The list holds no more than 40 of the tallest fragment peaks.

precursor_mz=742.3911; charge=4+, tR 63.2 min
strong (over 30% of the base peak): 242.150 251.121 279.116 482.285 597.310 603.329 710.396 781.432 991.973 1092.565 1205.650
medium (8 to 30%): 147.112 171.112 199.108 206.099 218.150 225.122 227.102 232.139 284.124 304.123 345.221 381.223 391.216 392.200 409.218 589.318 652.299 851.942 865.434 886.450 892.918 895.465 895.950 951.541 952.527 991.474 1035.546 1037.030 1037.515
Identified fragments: 232.139 is y2, 345.221 is y3, 482.285 is y4, 597.310 is y5, 710.396 is y6, 781.432 is y7, 391.216 is y7 2+, 951.541 is y9, 589.318 is y11 2+, 409.218 is b4, 652.299 is b7, 851.942 is b17 2+, 895.465 is b18 2+, 1037.030 is b21 2+, 886.450 is b18-H2O 2+, 381.223 is a4, 242.150 is int GIA, 284.124 is int GEP
Top hit: ASLHGGEPATIVRQDLGSPEGIALDHLGR 0.90
Mods: none
Theoretical neutral mass: 2965.5370 Da
Mass error: -0.6 ppm
Intensity explained: 38%
Bond coverage: 12 of 28
Protein: Nidogen-1 (NID1, A6QNS6)
Location: 999-1027
Protein's organism: Bos taurus

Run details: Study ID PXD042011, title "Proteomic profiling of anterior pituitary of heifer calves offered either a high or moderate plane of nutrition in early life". Sample source (organism): Bos taurus. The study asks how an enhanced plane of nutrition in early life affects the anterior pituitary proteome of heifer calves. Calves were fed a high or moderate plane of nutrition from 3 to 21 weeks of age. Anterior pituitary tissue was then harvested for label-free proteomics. Conditions of this sample: material: anterior pituitary; time: 21 weeks of age. The digest was prepared with trypsin. Fragmentation was carried out by HCD, with Q Exactive HF as the instrument.